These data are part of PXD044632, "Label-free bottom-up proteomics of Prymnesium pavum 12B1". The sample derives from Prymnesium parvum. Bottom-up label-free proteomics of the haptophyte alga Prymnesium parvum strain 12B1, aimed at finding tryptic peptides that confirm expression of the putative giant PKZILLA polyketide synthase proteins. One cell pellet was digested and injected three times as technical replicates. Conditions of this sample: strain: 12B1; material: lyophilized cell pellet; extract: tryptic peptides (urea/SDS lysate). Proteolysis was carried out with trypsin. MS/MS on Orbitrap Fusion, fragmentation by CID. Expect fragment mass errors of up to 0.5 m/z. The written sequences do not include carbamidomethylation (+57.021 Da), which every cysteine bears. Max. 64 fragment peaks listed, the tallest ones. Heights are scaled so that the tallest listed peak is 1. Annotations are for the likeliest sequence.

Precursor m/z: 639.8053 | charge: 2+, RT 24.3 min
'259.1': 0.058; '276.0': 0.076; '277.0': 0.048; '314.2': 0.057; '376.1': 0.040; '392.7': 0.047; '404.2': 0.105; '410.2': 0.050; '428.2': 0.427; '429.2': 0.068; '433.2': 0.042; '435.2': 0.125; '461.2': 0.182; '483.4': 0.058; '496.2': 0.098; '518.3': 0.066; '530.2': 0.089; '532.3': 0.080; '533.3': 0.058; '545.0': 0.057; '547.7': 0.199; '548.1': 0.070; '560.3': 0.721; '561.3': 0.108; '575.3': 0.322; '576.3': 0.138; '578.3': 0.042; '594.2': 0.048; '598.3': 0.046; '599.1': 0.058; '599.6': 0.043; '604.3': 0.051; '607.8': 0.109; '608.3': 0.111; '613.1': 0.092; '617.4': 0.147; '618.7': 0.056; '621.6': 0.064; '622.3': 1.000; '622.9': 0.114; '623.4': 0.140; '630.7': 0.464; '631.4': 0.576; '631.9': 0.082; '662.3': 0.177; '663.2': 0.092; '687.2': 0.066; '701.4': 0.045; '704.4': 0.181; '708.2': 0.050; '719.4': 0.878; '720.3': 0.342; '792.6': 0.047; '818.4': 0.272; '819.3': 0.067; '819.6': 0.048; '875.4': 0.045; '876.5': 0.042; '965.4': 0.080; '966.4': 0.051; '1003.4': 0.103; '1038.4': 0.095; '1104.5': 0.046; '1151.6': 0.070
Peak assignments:
m/z 404.2: y_4
m/z 518.3: y_5
m/z 575.3: y_6
m/z 662.3: y_7
m/z 719.4: y_8
m/z 818.4: y_9
m/z 965.4: y_10
m/z 483.4: y_10++
m/z 547.7: y_11++
m/z 604.3: y_12++
m/z 314.2: b_3
m/z 461.2: b_4
m/z 560.3: b_5
m/z 617.4: b_6
m/z 704.4: b_7
m/z 875.4: b_9
m/z 1003.4: b_11
m/z 1104.5: b_12
m/z 259.1: y_2-NH3
m/z 701.4: y_8-H2O
m/z 433.2: a_4
m/z 532.3: a_5
m/z 630.7: prec-H2O++
m/z 561.3: b_5 isotope
m/z 576.3: y_6 isotope
m/z 663.2: y_7 isotope
m/z 720.3: y_8 isotope
m/z 819.3: y_9 isotope
m/z 966.4: y_10 isotope
Candidate peptides:
- AIEM[Oxidation]VGSGNGATR	99%
Chemical formula: C50H87N17O20S
Precursor mass error: -5.7 ppm
Cleavages seen: 11 of 12
Taxon: Prymnesium parvum
Neutral mass: 1277.596 Da